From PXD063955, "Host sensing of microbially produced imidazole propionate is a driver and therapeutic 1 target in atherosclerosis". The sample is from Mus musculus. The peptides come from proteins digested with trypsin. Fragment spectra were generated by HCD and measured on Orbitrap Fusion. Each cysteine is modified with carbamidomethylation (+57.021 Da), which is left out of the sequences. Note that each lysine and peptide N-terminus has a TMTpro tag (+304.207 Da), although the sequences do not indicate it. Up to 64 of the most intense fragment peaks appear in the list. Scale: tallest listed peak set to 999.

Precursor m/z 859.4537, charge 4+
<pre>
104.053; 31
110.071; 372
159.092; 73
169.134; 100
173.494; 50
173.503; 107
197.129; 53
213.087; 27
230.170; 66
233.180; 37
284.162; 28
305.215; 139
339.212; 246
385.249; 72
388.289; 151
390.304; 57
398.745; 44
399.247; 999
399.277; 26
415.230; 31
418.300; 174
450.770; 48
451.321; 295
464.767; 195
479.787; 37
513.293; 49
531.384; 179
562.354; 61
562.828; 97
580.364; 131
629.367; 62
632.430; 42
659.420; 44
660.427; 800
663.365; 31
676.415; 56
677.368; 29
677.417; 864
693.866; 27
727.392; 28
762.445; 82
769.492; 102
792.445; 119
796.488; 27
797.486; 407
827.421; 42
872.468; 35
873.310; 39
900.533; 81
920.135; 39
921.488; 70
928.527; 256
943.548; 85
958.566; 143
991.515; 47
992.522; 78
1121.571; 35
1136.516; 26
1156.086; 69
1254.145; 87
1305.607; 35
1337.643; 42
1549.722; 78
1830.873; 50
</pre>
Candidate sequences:
1. ILEHMPVSNQKPDTDEAEDPEK (0.99)
Chemical formula: C130[13C]21H243N31[15N]6O50S; Calculated mass: 3433.7857 Da; Mass error: +0.0 ppm; Matched intensity: 86%; Bonds covered: 18 of 21; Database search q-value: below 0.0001; Species: Mus musculus; Neutral mass: 3433.786 Da; Residues whose order the peaks leave open: S8-N9, P12-D13, T14-D15
Explained peaks: 451.321 [y1+] | 580.364 [y2+] | 677.417 [y3+] | 339.212 [y3++] | 792.445 [y4+] | 921.488 [y5+] | 992.522 [y6+] | 1121.571 [y7+] | 1337.643 [y9+] | 1549.722 [y11+] | 991.515 [y12++] | 1156.086 [y15++] | 1254.145 [y17++] | 418.300 [b1+] | 531.384 [b2+] | 660.427 [b3+] | 797.486 [b4+] | 399.247 [b4++] | 928.527 [b5+] | 464.767 [b5++] | 513.293 [b6++] | 562.828 [b7++] | 663.365 [b9++] | 727.392 [b10++] | 943.548 [b11++] | 629.367 [b11+++] | 920.135 [b19+++] | 562.354 [y2-H2O+] | 390.304 [a1+] | 632.430 [a3+] | 769.492 [a4+] | 900.533 [a5+] | 169.134 [int PV-CO] | 197.129 [int PV] | 213.087 [int PD] | 284.162 [int PVS] | 762.445 [int SNQK] | 958.566 [int PVSNQK] | 104.053 [imm. M] | 110.071 [imm. H] | 305.215 [whole tag]